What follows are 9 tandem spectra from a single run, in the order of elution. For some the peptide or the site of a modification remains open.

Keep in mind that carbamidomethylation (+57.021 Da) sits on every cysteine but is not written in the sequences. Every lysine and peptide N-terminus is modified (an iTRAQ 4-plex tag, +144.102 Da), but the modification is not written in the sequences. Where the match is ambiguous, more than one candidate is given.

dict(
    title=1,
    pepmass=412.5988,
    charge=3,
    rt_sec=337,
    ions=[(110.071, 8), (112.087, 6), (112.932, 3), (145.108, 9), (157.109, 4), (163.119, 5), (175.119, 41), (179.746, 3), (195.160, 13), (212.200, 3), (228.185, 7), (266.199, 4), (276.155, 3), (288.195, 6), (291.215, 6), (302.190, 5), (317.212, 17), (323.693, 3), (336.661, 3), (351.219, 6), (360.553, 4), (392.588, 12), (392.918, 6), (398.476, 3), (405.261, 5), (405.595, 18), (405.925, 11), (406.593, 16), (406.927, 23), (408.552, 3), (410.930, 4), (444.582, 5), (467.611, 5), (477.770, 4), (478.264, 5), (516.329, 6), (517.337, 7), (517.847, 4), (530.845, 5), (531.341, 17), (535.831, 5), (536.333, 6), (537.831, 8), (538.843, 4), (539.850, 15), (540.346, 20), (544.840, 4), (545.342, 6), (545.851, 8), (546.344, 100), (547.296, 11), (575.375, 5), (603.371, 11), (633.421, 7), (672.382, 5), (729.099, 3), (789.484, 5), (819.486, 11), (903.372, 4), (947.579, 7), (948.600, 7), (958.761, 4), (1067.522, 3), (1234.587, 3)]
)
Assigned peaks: none
Putative peptide: unassigned
Measured neutral mass: 1234.775 Da

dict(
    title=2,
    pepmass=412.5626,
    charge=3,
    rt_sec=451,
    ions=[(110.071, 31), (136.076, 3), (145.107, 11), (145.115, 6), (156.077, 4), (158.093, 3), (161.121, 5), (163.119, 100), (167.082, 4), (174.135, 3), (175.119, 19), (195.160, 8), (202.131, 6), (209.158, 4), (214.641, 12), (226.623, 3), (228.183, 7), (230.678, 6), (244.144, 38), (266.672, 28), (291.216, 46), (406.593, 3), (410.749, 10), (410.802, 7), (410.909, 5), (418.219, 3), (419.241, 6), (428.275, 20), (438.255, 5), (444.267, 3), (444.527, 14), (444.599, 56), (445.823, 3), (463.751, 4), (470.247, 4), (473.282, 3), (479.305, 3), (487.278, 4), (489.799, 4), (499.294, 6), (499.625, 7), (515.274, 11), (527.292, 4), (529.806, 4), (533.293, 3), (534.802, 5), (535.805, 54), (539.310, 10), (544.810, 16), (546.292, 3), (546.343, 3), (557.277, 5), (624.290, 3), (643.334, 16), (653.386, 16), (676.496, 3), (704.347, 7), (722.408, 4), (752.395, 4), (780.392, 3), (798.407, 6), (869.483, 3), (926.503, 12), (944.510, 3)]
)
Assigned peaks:
175.119  y1+ +R
470.247  y4+ +HTG
557.277  y5+ +S
704.347  y6+ +F
209.158  b1++ +K
266.672  b2++ +D
158.093  y1-NH3+
226.623  y4-H2O++
110.071  imm(H)
Putative peptide: KDFSHTGR (prob. 75%)
Measured neutral mass: 1234.666 Da

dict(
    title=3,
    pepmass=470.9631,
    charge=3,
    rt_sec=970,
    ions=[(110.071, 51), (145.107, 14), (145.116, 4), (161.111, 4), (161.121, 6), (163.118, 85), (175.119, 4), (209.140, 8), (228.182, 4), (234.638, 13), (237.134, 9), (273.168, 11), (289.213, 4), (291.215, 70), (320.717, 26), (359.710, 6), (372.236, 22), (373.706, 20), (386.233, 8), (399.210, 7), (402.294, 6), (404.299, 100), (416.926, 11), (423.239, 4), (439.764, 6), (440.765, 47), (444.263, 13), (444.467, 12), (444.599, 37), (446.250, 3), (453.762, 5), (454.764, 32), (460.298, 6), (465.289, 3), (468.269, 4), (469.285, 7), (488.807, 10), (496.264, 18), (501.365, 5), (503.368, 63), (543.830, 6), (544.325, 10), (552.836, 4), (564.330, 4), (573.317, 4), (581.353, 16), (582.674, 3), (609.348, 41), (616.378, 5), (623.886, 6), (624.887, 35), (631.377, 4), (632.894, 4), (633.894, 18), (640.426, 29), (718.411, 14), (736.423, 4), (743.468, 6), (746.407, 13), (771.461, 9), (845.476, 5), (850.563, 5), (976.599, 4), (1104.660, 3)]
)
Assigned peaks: none
Putative peptide: unknown
Measured neutral mass: 1409.867 Da

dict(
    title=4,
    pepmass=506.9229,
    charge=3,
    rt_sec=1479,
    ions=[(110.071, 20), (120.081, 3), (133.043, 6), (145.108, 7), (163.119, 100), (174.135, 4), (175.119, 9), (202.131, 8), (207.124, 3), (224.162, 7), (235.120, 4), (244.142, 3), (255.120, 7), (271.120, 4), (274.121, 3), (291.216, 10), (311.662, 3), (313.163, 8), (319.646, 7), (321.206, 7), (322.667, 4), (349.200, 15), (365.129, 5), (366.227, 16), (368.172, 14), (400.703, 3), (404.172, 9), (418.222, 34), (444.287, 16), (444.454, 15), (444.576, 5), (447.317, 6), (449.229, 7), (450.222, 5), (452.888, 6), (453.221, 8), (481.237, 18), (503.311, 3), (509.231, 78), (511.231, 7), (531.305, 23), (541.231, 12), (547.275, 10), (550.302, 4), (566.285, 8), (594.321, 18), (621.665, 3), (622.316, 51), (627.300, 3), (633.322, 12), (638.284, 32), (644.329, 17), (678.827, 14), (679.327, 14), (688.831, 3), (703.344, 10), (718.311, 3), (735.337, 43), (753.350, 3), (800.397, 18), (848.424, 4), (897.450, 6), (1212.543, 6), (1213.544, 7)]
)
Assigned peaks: none
Putative peptide: no reliable match
Measured neutral mass: 1517.747 Da

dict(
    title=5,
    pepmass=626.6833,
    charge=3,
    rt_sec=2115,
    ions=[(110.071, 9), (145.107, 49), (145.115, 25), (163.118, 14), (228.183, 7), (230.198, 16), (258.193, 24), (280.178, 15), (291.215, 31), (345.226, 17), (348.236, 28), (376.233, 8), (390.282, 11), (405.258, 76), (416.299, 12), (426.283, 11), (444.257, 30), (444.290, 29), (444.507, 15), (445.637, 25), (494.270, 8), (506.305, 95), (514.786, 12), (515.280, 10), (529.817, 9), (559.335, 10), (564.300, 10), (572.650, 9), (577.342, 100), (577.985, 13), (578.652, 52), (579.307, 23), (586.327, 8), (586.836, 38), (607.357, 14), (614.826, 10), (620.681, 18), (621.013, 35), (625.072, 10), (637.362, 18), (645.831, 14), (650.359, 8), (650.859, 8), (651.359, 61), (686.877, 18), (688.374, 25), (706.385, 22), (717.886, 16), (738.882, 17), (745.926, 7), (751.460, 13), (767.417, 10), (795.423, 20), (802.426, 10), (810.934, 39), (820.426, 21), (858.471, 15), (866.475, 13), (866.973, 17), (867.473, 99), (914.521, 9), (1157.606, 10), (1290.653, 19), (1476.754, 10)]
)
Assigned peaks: none
Putative peptide: none found
Measured neutral mass: 1877.028 Da

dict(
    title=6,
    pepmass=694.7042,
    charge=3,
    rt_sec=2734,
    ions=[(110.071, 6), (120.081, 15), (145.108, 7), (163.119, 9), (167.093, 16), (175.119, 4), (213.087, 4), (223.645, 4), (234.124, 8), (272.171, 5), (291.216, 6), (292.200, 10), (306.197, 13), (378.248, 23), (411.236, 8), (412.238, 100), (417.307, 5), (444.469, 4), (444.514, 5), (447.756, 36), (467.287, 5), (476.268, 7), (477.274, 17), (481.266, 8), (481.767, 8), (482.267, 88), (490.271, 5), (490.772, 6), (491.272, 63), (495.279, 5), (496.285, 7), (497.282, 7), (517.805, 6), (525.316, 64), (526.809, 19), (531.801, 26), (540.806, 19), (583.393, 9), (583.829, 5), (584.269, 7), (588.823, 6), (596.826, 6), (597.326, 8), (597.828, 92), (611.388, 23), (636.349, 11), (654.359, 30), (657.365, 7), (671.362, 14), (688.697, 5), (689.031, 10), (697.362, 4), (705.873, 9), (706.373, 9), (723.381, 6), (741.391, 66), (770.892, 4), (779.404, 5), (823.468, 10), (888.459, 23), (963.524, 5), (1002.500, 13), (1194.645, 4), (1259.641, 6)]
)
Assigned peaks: none
Putative peptide: no peptide assigned
Measured neutral mass: 2081.091 Da

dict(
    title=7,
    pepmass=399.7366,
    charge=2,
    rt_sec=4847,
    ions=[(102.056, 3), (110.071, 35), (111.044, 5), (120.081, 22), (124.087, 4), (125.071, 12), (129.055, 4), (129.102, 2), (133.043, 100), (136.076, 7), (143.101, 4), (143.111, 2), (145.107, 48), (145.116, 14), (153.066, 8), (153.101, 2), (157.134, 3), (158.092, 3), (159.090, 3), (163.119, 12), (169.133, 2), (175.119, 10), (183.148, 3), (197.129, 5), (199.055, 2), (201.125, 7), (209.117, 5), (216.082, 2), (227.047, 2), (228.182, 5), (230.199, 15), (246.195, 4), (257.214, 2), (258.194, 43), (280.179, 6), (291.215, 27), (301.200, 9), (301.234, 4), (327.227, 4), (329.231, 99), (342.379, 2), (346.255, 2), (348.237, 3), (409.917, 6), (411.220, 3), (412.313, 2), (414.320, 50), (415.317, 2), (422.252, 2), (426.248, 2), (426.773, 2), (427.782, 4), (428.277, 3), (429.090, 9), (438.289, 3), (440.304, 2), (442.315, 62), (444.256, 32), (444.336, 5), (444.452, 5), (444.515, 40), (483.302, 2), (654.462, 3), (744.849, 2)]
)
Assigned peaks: none
Putative peptide: not identified
Measured neutral mass: 797.459 Da

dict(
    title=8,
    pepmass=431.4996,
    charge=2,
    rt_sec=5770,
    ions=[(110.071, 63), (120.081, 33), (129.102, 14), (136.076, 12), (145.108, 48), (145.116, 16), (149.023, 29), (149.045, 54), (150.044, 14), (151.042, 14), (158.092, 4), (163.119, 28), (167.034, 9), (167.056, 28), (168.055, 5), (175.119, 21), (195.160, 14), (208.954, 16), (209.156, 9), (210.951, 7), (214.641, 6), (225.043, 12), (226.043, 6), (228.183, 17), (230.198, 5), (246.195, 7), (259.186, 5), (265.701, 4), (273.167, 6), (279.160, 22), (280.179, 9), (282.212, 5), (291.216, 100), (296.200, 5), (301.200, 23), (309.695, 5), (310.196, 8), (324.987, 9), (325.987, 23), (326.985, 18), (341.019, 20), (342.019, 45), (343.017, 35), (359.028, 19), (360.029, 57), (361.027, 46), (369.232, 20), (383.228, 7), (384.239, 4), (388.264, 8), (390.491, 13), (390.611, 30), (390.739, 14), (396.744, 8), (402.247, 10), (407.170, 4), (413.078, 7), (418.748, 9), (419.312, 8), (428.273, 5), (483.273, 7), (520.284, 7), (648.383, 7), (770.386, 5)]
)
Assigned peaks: none
Putative peptide: no reliable match
Measured neutral mass: 860.985 Da

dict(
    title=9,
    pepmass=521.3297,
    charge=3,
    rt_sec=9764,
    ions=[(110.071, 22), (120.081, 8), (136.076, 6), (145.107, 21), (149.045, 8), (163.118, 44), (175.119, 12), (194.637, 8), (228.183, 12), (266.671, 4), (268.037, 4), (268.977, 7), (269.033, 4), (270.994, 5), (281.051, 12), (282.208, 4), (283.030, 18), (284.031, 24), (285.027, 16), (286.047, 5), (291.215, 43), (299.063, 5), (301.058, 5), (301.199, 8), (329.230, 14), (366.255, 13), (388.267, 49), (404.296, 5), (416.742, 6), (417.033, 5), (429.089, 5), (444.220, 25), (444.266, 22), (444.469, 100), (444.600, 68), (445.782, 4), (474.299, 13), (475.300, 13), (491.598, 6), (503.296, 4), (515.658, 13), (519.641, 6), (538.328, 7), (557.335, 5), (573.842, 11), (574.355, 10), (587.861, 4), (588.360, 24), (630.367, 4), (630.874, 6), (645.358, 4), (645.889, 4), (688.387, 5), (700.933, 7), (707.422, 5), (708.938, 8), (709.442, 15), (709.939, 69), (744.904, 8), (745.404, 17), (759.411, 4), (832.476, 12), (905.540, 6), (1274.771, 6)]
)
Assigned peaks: none
Putative peptide: unknown
Measured neutral mass: 1560.967 Da

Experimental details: This sample is of Homo sapiens origin. Quantitative proteomics comparing a metastatic clone of the colorectal cancer cell line HCT116 with its non-metastatic parent clone. Samples were iTRAQ 4-plex labelled (metastatic: 116/117. Peptides were generated by digestion with trypsin. Mass spectrometer used: LTQ Orbitrap Velos.